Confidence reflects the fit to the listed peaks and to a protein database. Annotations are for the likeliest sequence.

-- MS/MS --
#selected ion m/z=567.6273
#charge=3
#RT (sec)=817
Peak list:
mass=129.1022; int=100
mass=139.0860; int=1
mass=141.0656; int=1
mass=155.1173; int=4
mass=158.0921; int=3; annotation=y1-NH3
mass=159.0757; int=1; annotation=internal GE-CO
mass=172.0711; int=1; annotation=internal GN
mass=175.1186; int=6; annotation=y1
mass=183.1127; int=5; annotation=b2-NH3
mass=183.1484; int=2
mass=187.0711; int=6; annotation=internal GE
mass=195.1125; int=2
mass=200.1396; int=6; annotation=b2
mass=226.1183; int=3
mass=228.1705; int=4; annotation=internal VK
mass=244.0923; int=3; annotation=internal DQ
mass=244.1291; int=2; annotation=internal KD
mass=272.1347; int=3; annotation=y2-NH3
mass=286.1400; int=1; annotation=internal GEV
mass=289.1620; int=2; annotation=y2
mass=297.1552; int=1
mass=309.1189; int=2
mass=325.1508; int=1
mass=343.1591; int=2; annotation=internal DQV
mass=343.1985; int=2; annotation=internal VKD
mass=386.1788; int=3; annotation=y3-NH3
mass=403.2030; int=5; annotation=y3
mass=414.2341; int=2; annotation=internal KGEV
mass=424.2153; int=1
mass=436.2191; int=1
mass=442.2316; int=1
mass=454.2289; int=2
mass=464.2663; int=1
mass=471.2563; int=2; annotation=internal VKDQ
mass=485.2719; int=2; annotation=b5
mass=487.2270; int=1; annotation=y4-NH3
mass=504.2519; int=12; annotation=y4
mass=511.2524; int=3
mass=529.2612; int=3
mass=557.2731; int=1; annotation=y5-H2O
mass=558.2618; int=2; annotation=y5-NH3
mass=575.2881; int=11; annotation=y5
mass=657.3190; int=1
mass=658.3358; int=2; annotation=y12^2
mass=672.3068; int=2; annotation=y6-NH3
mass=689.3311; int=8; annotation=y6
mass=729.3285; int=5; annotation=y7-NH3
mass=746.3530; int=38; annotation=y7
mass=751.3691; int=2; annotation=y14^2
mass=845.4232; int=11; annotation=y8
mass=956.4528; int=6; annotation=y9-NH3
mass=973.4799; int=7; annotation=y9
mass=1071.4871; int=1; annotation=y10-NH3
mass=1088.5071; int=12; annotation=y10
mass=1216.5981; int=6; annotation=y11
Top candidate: AKGEVKDQVGNATNNR
Estimated confidence: 0.95
Monoisotopic mass: 1699.8602 Da
Matched intensity: 59%
Backbone bonds with an ion: 13 of 15
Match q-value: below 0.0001
Species: Priestia megaterium
Neutral mass: 1699.860 Da
Stretches of unproven order: A1-K2, G3-E4

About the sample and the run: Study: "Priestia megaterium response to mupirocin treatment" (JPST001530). Species of origin: Priestia megaterium NBRC 15308 = ATCC 14581. Proteins were proteolysed with trypsin. These spectra were measured on Q Exactive.